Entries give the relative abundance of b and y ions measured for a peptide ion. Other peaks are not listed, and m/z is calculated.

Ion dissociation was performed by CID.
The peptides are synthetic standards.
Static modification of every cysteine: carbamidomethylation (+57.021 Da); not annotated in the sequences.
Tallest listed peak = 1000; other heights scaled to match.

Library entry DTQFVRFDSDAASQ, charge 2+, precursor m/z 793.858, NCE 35
[
mz 234.108, h 98, ann y2
mz 305.146, h 78, ann y3
mz 345.140, h 40, ann b3
mz 376.183, h 52, ann y4
mz 491.210, h 34, ann y5
mz 492.209, h 73, ann b4
mz 505.241, h 2, ann b8^2+
mz 548.257, h 6, ann y10^2+
mz 578.242, h 122, ann y6
mz 591.277, h 132, ann b5
mz 606.270, h 35, ann b10^2+
mz 641.789, h 144, ann b11^2+
mz 677.307, h 517, ann b12^2+
mz 685.820, h 89, ann y12^2+
mz 693.269, h 77, ann y7
mz 720.823, h 630, ann b13^2+
mz 736.344, h 28, ann y13^2+
mz 747.378, h 180, ann b6
mz 840.337, h 141, ann y8
mz 894.447, h 133, ann b7
mz 996.438, h 266, ann y9
mz 1009.474, h 284, ann b8
mz 1095.506, h 89, ann y10
mz 1096.506, h 174, ann b9
mz 1211.533, h 211, ann b10
mz 1242.575, h 60, ann y11
mz 1282.570, h 415, ann b11
mz 1353.607, h 1000, ann b12
mz 1370.634, h 3, ann y12
mz 1440.639, h 354, ann b13
]

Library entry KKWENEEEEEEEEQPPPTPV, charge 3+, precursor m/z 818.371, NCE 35
[
mz 316.187, h 2, ann y3
mz 408.206, h 2, ann b6^2+
mz 413.239, h 3, ann y4
mz 443.277, h 1, ann b3
mz 472.727, h 6, ann b7^2+
mz 510.292, h 12, ann y5
mz 537.249, h 7, ann b8^2+
mz 572.319, h 5, ann b4
mz 601.770, h 7, ann b9^2+
mz 607.345, h 70, ann y6
mz 666.291, h 15, ann b10^2+
mz 686.362, h 1, ann b5
mz 730.812, h 27, ann b11^2+
mz 735.404, h 7, ann y7
mz 795.334, h 28, ann b12^2+
mz 859.855, h 54, ann b13^2+
mz 864.446, h 1, ann y8
mz 923.884, h 451, ann b14^2+
mz 944.447, h 4, ann b7
mz 972.411, h 32, ann b15^2+
mz 993.489, h 5, ann y9
mz 1020.937, h 24, ann b16^2+
mz 1069.464, h 18, ann b17^2+
mz 1073.490, h 2, ann b8
mz 1119.987, h 1000, ann b18^2+
mz 1122.531, h 22, ann y10
mz 1163.006, h 1, ann y19^2+
mz 1168.514, h 1, ann b19^2+
mz 1202.532, h 1, ann b9
mz 1251.574, h 3, ann y11
mz 1331.575, h 2, ann b10
mz 1380.617, h 2, ann y12
mz 1460.618, h 1, ann b11
mz 1509.659, h 1, ann y13
mz 1589.660, h 1, ann b12
mz 1638.702, h 1, ann y14
mz 1718.703, h 1, ann b13
mz 1767.744, h 1, ann y15
mz 1846.761, h 2, ann b14
]

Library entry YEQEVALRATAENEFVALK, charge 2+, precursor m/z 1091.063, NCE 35
[
mz 331.234, h 46, ann y3
mz 421.172, h 74, ann b3
mz 430.302, h 114, ann y4
mz 510.772, h 7, ann y9^2+
mz 550.214, h 88, ann b4
mz 561.295, h 51, ann y10^2+
mz 577.371, h 126, ann y5
mz 581.299, h 18, ann b10^2+
mz 596.814, h 54, ann y11^2+
mz 649.283, h 53, ann b5
mz 674.865, h 42, ann y12^2+
mz 681.338, h 66, ann b12^2+
mz 706.413, h 81, ann y6
mz 720.320, h 48, ann b6
mz 738.360, h 58, ann b13^2+
mz 766.925, h 114, ann y14^2+
mz 802.881, h 253, ann b14^2+
mz 816.459, h 231, ann y15^2+
mz 820.456, h 210, ann y7
mz 833.404, h 159, ann b7
mz 876.415, h 213, ann b15^2+
mz 880.981, h 102, ann y16^2+
mz 945.010, h 607, ann y17^2+
mz 949.499, h 163, ann y8
mz 961.468, h 290, ann b17^2+
mz 989.505, h 376, ann b8
mz 1009.531, h 256, ann y18^2+
mz 1018.010, h 444, ann b18^2+
mz 1020.536, h 198, ann y9
mz 1060.542, h 1000, ann b9
mz 1121.584, h 104, ann y10
mz 1161.590, h 259, ann b10
mz 1192.621, h 118, ann y11
mz 1232.627, h 255, ann b11
mz 1348.722, h 142, ann y12
mz 1361.670, h 675, ann b12
mz 1461.806, h 111, ann y13
mz 1475.713, h 79, ann b13
mz 1532.843, h 104, ann y14
mz 1604.755, h 387, ann b14
mz 1631.911, h 204, ann y15
mz 1751.823, h 215, ann b15
mz 1760.954, h 33, ann y16
mz 1850.892, h 655, ann b16
mz 1889.013, h 34, ann y17
mz 1921.929, h 384, ann b17
]

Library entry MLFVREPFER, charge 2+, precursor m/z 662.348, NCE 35
[
mz 245.132, h 96, ann b2
mz 304.162, h 15, ann y2
mz 324.189, h 3, ann b5^2+
mz 339.166, h 1, ann y5^2+
mz 392.200, h 125, ann b3
mz 417.217, h 20, ann y6^2+
mz 437.236, h 3, ann b7^2+
mz 451.230, h 11, ann y3
mz 466.751, h 30, ann y7^2+
mz 491.269, h 22, ann b4
mz 510.770, h 8, ann b8^2+
mz 540.285, h 75, ann y8^2+
mz 548.283, h 1000, ann y4
mz 575.292, h 8, ann b9^2+
mz 596.827, h 47, ann y9^2+
mz 647.370, h 205, ann b5
mz 677.325, h 183, ann y5
mz 776.412, h 660, ann b6
mz 833.426, h 17, ann y6
mz 873.465, h 44, ann b7
mz 932.495, h 10, ann y7
mz 1020.534, h 148, ann b8
mz 1079.563, h 13, ann y8
mz 1149.576, h 583, ann b9
mz 1192.647, h 2, ann y9
]

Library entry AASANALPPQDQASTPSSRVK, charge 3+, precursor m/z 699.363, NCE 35
[
mz 230.114, h 4, ann b3
mz 245.161, h 1, ann y4^2+
mz 246.181, h 1, ann y2
mz 301.151, h 5, ann b4
mz 337.203, h 1, ann y6^2+
mz 387.727, h 2, ann y7^2+
mz 402.282, h 1, ann y3
mz 415.194, h 11, ann b5
mz 431.243, h 2, ann y8^2+
mz 466.762, h 2, ann y9^2+
mz 486.231, h 37, ann b6
mz 489.314, h 2, ann y4
mz 530.791, h 3, ann y10^2+
mz 576.346, h 1, ann y5
mz 588.304, h 4, ann y11^2+
mz 599.315, h 78, ann b7
mz 652.334, h 27, ann y12^2+
mz 673.399, h 8, ann y6
mz 749.386, h 1000, ann y14^2+
mz 774.447, h 2, ann y7
mz 793.420, h 1, ann b9
mz 805.928, h 289, ann y15^2+
mz 841.447, h 120, ann y16^2+
mz 861.479, h 3, ann y8
mz 898.469, h 192, ann y17^2+
mz 921.479, h 2, ann b10
mz 925.953, h 4, ann b19^2+
mz 932.516, h 2, ann y9
mz 933.987, h 50, ann y18^2+
mz 975.487, h 2, ann b20^2+
mz 977.503, h 32, ann y19^2+
mz 1013.022, h 1, ann y20^2+
mz 1036.506, h 1, ann b11
mz 1060.575, h 3, ann y10
mz 1164.564, h 1, ann b12
mz 1175.601, h 1, ann y11
mz 1235.601, h 1, ann b13
mz 1322.634, h 1, ann b14
mz 1423.681, h 1, ann b15
mz 1497.766, h 1, ann y14
]

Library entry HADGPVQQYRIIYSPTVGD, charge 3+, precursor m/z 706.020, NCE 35
[
mz 209.103, h 1, ann b2
mz 289.140, h 1, ann b6^2+
mz 290.135, h 23, ann y3
mz 324.130, h 4, ann b3
mz 353.169, h 4, ann b7^2+
mz 381.152, h 4, ann b4
mz 391.182, h 8, ann y4
mz 417.199, h 3, ann b8^2+
mz 478.204, h 6, ann b5
mz 488.235, h 261, ann y5
mz 498.730, h 11, ann b9^2+
mz 575.267, h 270, ann y6
mz 577.273, h 41, ann b6
mz 633.323, h 89, ann b11^2+
mz 689.865, h 297, ann b12^2+
mz 706.364, h 1, ann y12^2+
mz 738.330, h 105, ann y7
mz 770.394, h 12, ann y13^2+
mz 771.397, h 1000, ann b13^2+
mz 814.913, h 889, ann b14^2+
mz 833.390, h 13, ann b8
mz 851.415, h 27, ann y8
mz 863.439, h 11, ann b15^2+
mz 868.454, h 8, ann y15^2+
mz 896.965, h 21, ann y16^2+
mz 913.963, h 272, ann b16^2+
mz 954.479, h 23, ann y17^2+
mz 963.497, h 289, ann b17^2+
mz 964.499, h 102, ann y9
mz 992.008, h 52, ann b18^2+
mz 996.453, h 6, ann b9
mz 1120.600, h 3, ann y10
mz 1152.554, h 1, ann b10
mz 1265.639, h 1, ann b11
mz 1283.663, h 2, ann y11
mz 1378.723, h 1, ann b12
]

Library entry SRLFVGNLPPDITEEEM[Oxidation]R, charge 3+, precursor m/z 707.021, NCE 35
[
mz 226.102, h 8, ann y3^2+
mz 244.140, h 10, ann b2
mz 290.623, h 2, ann y4^2+
mz 302.184, h 3, ann b5^2+
mz 322.154, h 25, ann y2
mz 355.145, h 4, ann y5^2+
mz 357.224, h 8, ann b3
mz 387.716, h 17, ann b7^2+
mz 405.669, h 1, ann y6^2+
mz 444.259, h 125, ann b8^2+
mz 451.197, h 23, ann y3
mz 462.211, h 19, ann y7^2+
mz 492.785, h 69, ann b9^2+
mz 504.293, h 26, ann b4
mz 541.311, h 24, ann b10^2+
mz 568.250, h 40, ann y9^2+
mz 580.240, h 73, ann y4
mz 603.361, h 61, ann b5
mz 616.777, h 1000, ann y10^2+
mz 655.367, h 162, ann b12^2+
mz 660.383, h 29, ann b6
mz 673.319, h 73, ann y11^2+
mz 709.282, h 2, ann y5
mz 730.340, h 5, ann y12^2+
mz 758.851, h 45, ann y13^2+
mz 770.412, h 74, ann b14^2+
mz 774.426, h 93, ann b7
mz 808.385, h 43, ann y14^2+
mz 810.330, h 144, ann y6
mz 834.933, h 36, ann b15^2+
mz 887.510, h 731, ann b8
mz 899.455, h 37, ann b16^2+
mz 923.414, h 26, ann y7
mz 938.461, h 65, ann y16^2+
mz 972.972, h 29, ann b17^2+
mz 984.562, h 5, ann b9
mz 1016.512, h 10, ann y17^2+
mz 1038.441, h 17, ann y8
mz 1081.615, h 19, ann b10
mz 1135.494, h 132, ann y9
mz 1196.642, h 11, ann b11
mz 1232.546, h 224, ann y10
mz 1309.726, h 9, ann b12
mz 1345.630, h 4, ann y11
]

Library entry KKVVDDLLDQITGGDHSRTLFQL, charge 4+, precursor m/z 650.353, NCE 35
[
mz 228.171, h 5, ann b4^2+
mz 229.134, h 15, ann b6^3+
mz 257.197, h 6, ann b2
mz 260.160, h 11, ann y2
mz 266.829, h 1, ann b7^3+
mz 285.684, h 8, ann b5^2+
mz 334.522, h 6, ann y8^3+
mz 343.198, h 28, ann b6^2+
mz 356.266, h 16, ann b3
mz 385.552, h 25, ann b10^3+
mz 389.235, h 3, ann y6^2+
mz 391.872, h 3, ann y10^3+
mz 399.740, h 76, ann b7^2+
mz 407.229, h 20, ann y3
mz 423.247, h 3, ann b11^3+
mz 455.334, h 31, ann b4
mz 456.282, h 196, ann b8^2+
mz 456.929, h 103, ann b12^3+
mz 475.936, h 3, ann b13^3+
mz 482.256, h 9, ann y13^3+
mz 494.944, h 5, ann b14^3+
mz 501.280, h 27, ann y8^2+
mz 513.795, h 169, ann b9^2+
mz 520.313, h 13, ann y4
mz 524.943, h 33, ann y14^3+
mz 533.286, h 3, ann b15^3+
mz 570.361, h 65, ann b5
mz 577.824, h 209, ann b10^2+
mz 578.972, h 40, ann b16^3+
mz 587.304, h 24, ann y10^2+
mz 600.979, h 187, ann y16^3+
mz 615.815, h 99, ann y11^2+
mz 621.361, h 26, ann y5
mz 634.366, h 373, ann b11^2+
mz 638.674, h 33, ann y17^3+
mz 660.017, h 3, ann b18^3+
mz 666.339, h 669, ann y12^2+
mz 677.016, h 9, ann y18^3+
mz 684.890, h 53, ann b12^2+
mz 685.388, h 102, ann b6
mz 693.699, h 14, ann b19^3+
mz 713.401, h 47, ann b13^2+
mz 715.359, h 32, ann y19^3+
mz 722.881, h 435, ann y13^2+
mz 731.394, h 35, ann b20^3+
mz 741.912, h 8, ann b14^2+
mz 748.382, h 11, ann y20^3+
mz 777.462, h 34, ann y6
mz 780.417, h 185, ann b21^3+
mz 781.404, h 47, ann y21^3+
mz 786.910, h 301, ann y14^2+
mz 798.472, h 159, ann b7
mz 799.425, h 80, ann b15^2+
mz 844.424, h 1000, ann y15^2+
mz 864.494, h 15, ann y7
mz 900.966, h 288, ann y16^2+
mz 911.471, h 103, ann b17^2+
mz 911.556, h 103, ann b8
mz 957.508, h 27, ann y17^2+
mz 989.521, h 2, ann b18^2+
mz 1001.553, h 6, ann y8
mz 1015.021, h 18, ann y18^2+
mz 1026.583, h 33, ann b9
mz 1040.045, h 5, ann b19^2+
mz 1072.535, h 13, ann y19^2+
mz 1096.587, h 2, ann b20^2+
mz 1116.580, h 1, ann y9
mz 1154.642, h 11, ann b10
mz 1170.121, h 7, ann b21^2+
mz 1171.603, h 5, ann y21^2+
mz 1173.601, h 1, ann y10
mz 1230.623, h 2, ann y11
mz 1235.651, h 1, ann y22^2+
mz 1267.726, h 1, ann b11
mz 1331.670, h 2, ann y12
]

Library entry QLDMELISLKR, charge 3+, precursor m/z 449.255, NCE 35
[
mz 152.111, h 7, ann y2^2+
mz 175.119, h 26, ann y1
mz 208.653, h 14, ann y3^2+
mz 242.150, h 33, ann b2
mz 252.169, h 367, ann y4^2+
mz 303.214, h 32, ann y2
mz 308.711, h 294, ann y5^2+
mz 357.177, h 16, ann b3
mz 365.253, h 855, ann y6^2+
mz 416.298, h 70, ann y3
mz 429.774, h 1000, ann y7^2+
mz 488.217, h 4, ann b4
mz 495.294, h 522, ann y8^2+
mz 503.330, h 236, ann y4
mz 552.808, h 999, ann y9^2+
mz 586.323, h 5, ann b10^2+
mz 609.350, h 69, ann y10^2+
mz 616.414, h 77, ann y5
mz 617.260, h 39, ann b5
mz 729.498, h 18, ann y6
mz 730.344, h 21, ann b6
mz 930.460, h 1, ann b8
]

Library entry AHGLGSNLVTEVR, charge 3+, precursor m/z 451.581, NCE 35
[
mz 175.119, h 6, ann y1
mz 190.108, h 1, ann b4^2+
mz 202.119, h 1, ann y3^2+
mz 209.103, h 10, ann b2
mz 252.642, h 49, ann y4^2+
mz 262.135, h 4, ann b6^2+
mz 266.125, h 2, ann b3
mz 274.187, h 43, ann y2
mz 302.177, h 131, ann y5^2+
mz 319.156, h 12, ann b7^2+
mz 358.719, h 36, ann y6^2+
mz 375.698, h 366, ann b8^2+
mz 379.209, h 3, ann b4
mz 403.230, h 120, ann y3
mz 415.740, h 6, ann y7^2+
mz 425.233, h 1000, ann b9^2+
mz 436.230, h 11, ann b5
mz 475.756, h 59, ann b10^2+
mz 504.278, h 849, ann y4
mz 523.262, h 6, ann b6
mz 540.278, h 36, ann b11^2+
mz 544.309, h 1, ann y10^2+
mz 572.820, h 5, ann y11^2+
mz 589.812, h 14, ann b12^2+
mz 603.346, h 304, ann y5
mz 637.305, h 81, ann b7
mz 641.349, h 1, ann y12^2+
mz 716.430, h 7, ann y6
mz 750.389, h 200, ann b8
mz 830.473, h 1, ann y7
mz 849.458, h 22, ann b9
mz 950.505, h 1, ann b10
mz 1087.611, h 1, ann y10
]

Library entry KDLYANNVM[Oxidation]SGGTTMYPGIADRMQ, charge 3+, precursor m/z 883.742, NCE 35
[
mz 275.126, h 1, ann y4^2+
mz 278.117, h 14, ann y2
mz 296.160, h 6, ann b5^2+
mz 353.182, h 13, ann b6^2+
mz 357.213, h 41, ann b3
mz 367.187, h 12, ann y6^2+
mz 410.203, h 13, ann b7^2+
mz 434.218, h 79, ann y3
mz 444.224, h 284, ann y8^2+
mz 520.277, h 47, ann b4
mz 525.755, h 142, ann y9^2+
mz 533.255, h 19, ann b9^2+
mz 549.245, h 85, ann y4
mz 591.276, h 66, ann y10^2+
mz 591.314, h 66, ann b5
mz 605.282, h 68, ann b11^2+
mz 620.282, h 279, ann y5
mz 633.793, h 45, ann b12^2+
mz 641.800, h 85, ann y11^2+
mz 684.317, h 73, ann b13^2+
mz 692.323, h 63, ann y12^2+
mz 705.357, h 53, ann b6
mz 720.834, h 109, ann y13^2+
mz 733.366, h 60, ann y6
mz 734.840, h 124, ann b14^2+
mz 749.345, h 118, ann y14^2+
mz 790.388, h 204, ann y7
mz 792.861, h 151, ann y15^2+
mz 800.361, h 253, ann b15^2+
mz 819.400, h 211, ann b7
mz 866.379, h 480, ann y16^2+
mz 887.440, h 124, ann y8
mz 915.913, h 65, ann y17^2+
mz 918.468, h 57, ann b8
mz 958.930, h 131, ann b18^2+
mz 972.934, h 47, ann y18^2+
mz 1015.471, h 202, ann b19^2+
mz 1029.956, h 78, ann y19^2+
mz 1050.504, h 435, ann y9
mz 1065.474, h 112, ann y20^2+
mz 1065.503, h 112, ann b9
mz 1147.006, h 103, ann y21^2+
mz 1152.535, h 40, ann b10
mz 1181.544, h 153, ann y10
mz 1186.554, h 287, ann b22^2+
mz 1203.548, h 119, ann y22^2+
mz 1209.557, h 103, ann b11
mz 1252.074, h 1000, ann b23^2+
mz 1261.061, h 125, ann y23^2+
mz 1266.578, h 6, ann b12
mz 1282.592, h 90, ann y11
mz 1367.626, h 42, ann b13
mz 1383.640, h 14, ann y12
mz 1440.661, h 11, ann y13
mz 1468.674, h 13, ann b14
mz 1497.682, h 8, ann y14
mz 1584.714, h 6, ann y15
mz 1599.714, h 51, ann b15
mz 1731.750, h 7, ann y16
mz 1762.777, h 69, ann b16
mz 1830.818, h 2, ann y17
mz 1859.830, h 3, ann b17
]

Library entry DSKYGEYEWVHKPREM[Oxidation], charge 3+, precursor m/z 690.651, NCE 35
[
mz 203.066, h 1, ann b2
mz 226.102, h 5, ann y3^2+
mz 276.127, h 1, ann b5^2+
mz 295.096, h 22, ann y2
mz 331.161, h 18, ann b3
mz 338.676, h 7, ann y5^2+
mz 340.648, h 3, ann b6^2+
mz 407.205, h 57, ann y6^2+
mz 422.180, h 5, ann b7^2+
mz 451.197, h 6, ann y3
mz 456.740, h 16, ann y7^2+
mz 494.225, h 86, ann b4
mz 548.250, h 255, ann y4
mz 549.779, h 126, ann y8^2+
mz 551.246, h 25, ann b5
mz 614.301, h 25, ann y9^2+
mz 629.275, h 23, ann b10^2+
mz 676.345, h 127, ann y5
mz 680.289, h 28, ann b6
mz 695.832, h 17, ann y10^2+
mz 697.804, h 6, ann b11^2+
mz 760.354, h 46, ann y11^2+
mz 761.852, h 129, ann b12^2+
mz 788.864, h 574, ann y12^2+
mz 813.404, h 138, ann y6
mz 843.352, h 25, ann b7
mz 870.396, h 1000, ann y13^2+
mz 888.429, h 12, ann b14^2+
mz 912.472, h 35, ann y7
mz 934.443, h 52, ann y14^2+
mz 952.950, h 21, ann b15^2+
mz 972.395, h 43, ann b8
mz 977.959, h 4, ann y15^2+
mz 1098.551, h 12, ann y8
mz 1158.474, h 19, ann b9
mz 1227.594, h 1, ann y9
mz 1257.542, h 28, ann b10
mz 1390.657, h 1, ann y10
mz 1394.601, h 3, ann b11
]

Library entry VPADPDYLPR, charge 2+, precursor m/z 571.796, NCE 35
[
mz 175.119, h 4, ann y1
mz 197.128, h 30, ann b2
mz 268.166, h 19, ann b3
mz 272.172, h 29, ann y2
mz 332.177, h 1, ann y5^2+
mz 380.703, h 60, ann y6^2+
mz 383.193, h 219, ann b4
mz 385.256, h 22, ann y3
mz 438.217, h 13, ann y7^2+
mz 480.245, h 4, ann b5
mz 522.261, h 1000, ann y9^2+
mz 548.319, h 99, ann y4
mz 595.272, h 49, ann b6
mz 663.346, h 13, ann y5
mz 758.336, h 11, ann b7
mz 760.399, h 471, ann y6
mz 871.420, h 18, ann b8
mz 875.426, h 106, ann y7
mz 946.463, h 168, ann y8
mz 968.472, h 4, ann b9
mz 1043.516, h 26, ann y9
]